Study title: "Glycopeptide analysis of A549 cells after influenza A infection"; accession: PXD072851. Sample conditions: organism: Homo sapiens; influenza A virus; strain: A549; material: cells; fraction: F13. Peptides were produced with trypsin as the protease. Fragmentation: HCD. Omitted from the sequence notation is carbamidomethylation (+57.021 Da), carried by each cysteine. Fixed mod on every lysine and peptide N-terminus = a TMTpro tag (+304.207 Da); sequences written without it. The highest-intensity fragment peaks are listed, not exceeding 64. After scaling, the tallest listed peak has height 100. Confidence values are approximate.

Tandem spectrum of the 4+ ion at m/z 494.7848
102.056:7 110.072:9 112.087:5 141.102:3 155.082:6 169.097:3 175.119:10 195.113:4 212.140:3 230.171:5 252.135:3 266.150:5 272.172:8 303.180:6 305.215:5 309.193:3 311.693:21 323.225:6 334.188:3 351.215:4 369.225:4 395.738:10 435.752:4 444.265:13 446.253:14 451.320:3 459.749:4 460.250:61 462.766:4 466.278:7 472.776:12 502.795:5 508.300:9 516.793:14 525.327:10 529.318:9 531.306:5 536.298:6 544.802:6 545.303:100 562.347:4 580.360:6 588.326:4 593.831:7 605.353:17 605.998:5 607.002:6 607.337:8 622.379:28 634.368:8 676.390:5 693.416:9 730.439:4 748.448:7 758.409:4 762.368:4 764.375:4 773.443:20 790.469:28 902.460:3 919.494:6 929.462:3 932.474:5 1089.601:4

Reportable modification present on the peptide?
No reportable modification.

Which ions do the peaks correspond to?
imm(E) = 102.056 | imm(R-NH3) = 112.087 | internal PA-CO = 141.102 | internal GP = 155.082 | internal PA = 169.097 | y1 = 175.119 | internal PP = 195.113 | internal GPP = 252.135 | internal PPA = 266.150 | y2 = 272.172 | y5-NH3^2 = 303.180 | tag ion = 305.215 | y5^2 = 311.693 | internal PPR = 351.215 | y7^2 = 395.738 | y8-NH3^2 = 435.752 | y8^2 = 444.265 | b7^2 = 460.250 | y9^2 = 472.776 | y4-NH3 = 508.300 | b8^2 = 516.793 | y4 = 525.327 | y10^2 = 529.318 | b9-H2O^2 = 536.298 | b9^2 = 545.303 | b10^2 = 593.831 | y5-NH3 = 605.353 | y5 = 622.379 | y6-NH3 = 676.390 | y6 = 693.416 | y16^2 = 758.409 | y7-NH3 = 773.443 | y7 = 790.469 | b7-NH3 = 902.460 | b7 = 919.494 | b9 = 1089.601

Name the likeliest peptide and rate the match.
{"RGGGGTELGPPAPPRPR": "near certain"}

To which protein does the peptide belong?
7SK snRNA methylphosphate capping enzyme (MEPCE, Q7L2J0, Homo sapiens), residues 117 to 133.

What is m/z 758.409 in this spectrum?
What appears at m/z 758.409 is y16^2, namely the last 16 residues (GGGGTELGPPAPPRPR), charge 2+.

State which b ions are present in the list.
b7, b8, b9 and b10.